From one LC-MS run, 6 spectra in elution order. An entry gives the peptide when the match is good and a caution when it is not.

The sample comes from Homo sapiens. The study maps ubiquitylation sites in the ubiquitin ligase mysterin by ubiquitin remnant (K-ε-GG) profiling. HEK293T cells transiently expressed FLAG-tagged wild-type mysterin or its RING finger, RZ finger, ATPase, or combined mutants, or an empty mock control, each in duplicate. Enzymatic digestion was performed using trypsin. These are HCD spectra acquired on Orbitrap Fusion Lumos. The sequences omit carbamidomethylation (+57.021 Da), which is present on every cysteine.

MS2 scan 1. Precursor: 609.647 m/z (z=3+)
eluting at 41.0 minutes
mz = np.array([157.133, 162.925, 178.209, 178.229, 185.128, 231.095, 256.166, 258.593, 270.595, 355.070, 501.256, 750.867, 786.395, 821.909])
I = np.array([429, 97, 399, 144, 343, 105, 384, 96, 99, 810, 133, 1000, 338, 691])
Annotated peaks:
m/z 157.133: a2+
m/z 185.128: b2+
m/z 256.166: b3+
m/z 750.867: y12++
m/z 786.395: y13++
m/z 821.909: y14++
Possible peptides:
1) ALAAPAAEEK[GG]EEAREK (confidence 55%)

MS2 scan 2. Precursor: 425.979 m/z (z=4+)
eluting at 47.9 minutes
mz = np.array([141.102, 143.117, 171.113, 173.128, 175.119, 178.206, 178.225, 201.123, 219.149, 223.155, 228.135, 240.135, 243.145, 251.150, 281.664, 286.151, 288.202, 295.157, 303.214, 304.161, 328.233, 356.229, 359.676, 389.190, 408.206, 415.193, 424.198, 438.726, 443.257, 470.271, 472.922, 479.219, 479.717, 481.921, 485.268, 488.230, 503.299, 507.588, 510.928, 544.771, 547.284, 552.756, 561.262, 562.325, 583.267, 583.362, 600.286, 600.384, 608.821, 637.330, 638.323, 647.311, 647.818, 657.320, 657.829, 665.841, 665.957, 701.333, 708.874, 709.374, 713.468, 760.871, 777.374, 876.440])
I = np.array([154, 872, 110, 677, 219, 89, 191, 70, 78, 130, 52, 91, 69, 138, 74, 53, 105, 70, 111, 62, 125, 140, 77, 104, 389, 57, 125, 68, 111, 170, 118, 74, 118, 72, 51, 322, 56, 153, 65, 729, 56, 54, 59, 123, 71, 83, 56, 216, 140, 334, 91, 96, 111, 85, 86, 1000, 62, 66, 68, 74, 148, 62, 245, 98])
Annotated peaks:
m/z 143.117: a2+
m/z 171.113: b2+
m/z 173.128: int. IS-CO
m/z 175.119: y1+
m/z 201.123: int. IS
m/z 240.135: b3-H2O+
m/z 286.151: y2-H2O+
m/z 295.157: y4++
m/z 304.161: y2+
m/z 328.233: int. IK[GG]-CO
m/z 356.229: int. IK[GG]
m/z 359.676: y5++
m/z 415.193: y6-H2O++
m/z 424.198: y6++
m/z 443.257: int. SIK[GG]
m/z 479.219: y7-H2O++
m/z 479.717: y7-NH3++
m/z 481.921: y10+++
m/z 488.230: y7++
m/z 510.928: y11+++
m/z 544.771: y8++
m/z 657.320: y9-NH3++
m/z 665.841: y9++
m/z 701.333: y5-NH3+
Possible peptides:
1) GISIK[GG]LQEEERER (confidence 99%)

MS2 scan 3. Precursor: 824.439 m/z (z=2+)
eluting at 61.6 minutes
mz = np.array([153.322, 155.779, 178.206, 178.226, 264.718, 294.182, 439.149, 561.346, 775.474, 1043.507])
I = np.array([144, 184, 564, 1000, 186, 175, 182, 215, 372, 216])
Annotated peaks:
m/z 294.182: y2+
m/z 561.346: y5+
m/z 775.474: y7+
Possible peptides:
1) GESSGK[GG]NVTLPAVFK (confidence 60%)

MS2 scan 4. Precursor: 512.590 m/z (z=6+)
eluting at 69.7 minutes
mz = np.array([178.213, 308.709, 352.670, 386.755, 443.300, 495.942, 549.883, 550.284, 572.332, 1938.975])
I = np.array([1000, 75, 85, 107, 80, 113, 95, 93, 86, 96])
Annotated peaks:
m/z 386.755: y6++
m/z 443.300: y7++
m/z 572.332: y9++
Possible peptides:
1) NCGQTVHDEVANK[GG]QTMEELKDLLKR (confidence 45%)
2) NCGQTVHDEVANKQTMEELK[GG]DLLKR (confidence 5%)
3) NCGQTVHDEVANKQTMEELKDLLK[GG]R (confidence 5%)
The doubt is over which residue is modified.

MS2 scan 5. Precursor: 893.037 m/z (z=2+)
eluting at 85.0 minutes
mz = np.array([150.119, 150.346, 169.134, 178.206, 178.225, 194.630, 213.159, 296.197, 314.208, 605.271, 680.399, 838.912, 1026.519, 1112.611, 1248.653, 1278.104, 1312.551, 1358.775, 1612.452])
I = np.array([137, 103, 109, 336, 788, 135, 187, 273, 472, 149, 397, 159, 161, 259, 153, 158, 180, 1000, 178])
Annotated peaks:
m/z 213.159: b2+
m/z 296.197: b3-H2O+
m/z 314.208: b3+
m/z 1358.775: y11+
Possible peptides:
1) LVTLPVSFAQLK[GG]NLK (confidence 40%)
2) LVTLPVSFAQLKNLK[GG] (confidence 20%)
The doubt is over which residue is modified.

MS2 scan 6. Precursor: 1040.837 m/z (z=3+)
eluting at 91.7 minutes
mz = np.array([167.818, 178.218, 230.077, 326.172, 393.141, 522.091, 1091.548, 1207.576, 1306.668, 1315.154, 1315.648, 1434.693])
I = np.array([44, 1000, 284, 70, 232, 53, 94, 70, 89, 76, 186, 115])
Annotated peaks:
m/z 230.077: b2+
m/z 326.172: int. VPE
m/z 393.141: b3+
m/z 1091.548: y8+
m/z 1315.154: y22++
m/z 1315.648: y22++ 13C
m/z 1434.693: y11+
Possible peptides:
1) DNYVPEVSALDQEIIEVDPDTK[GG]EM[Oxidation]LK (confidence 60%)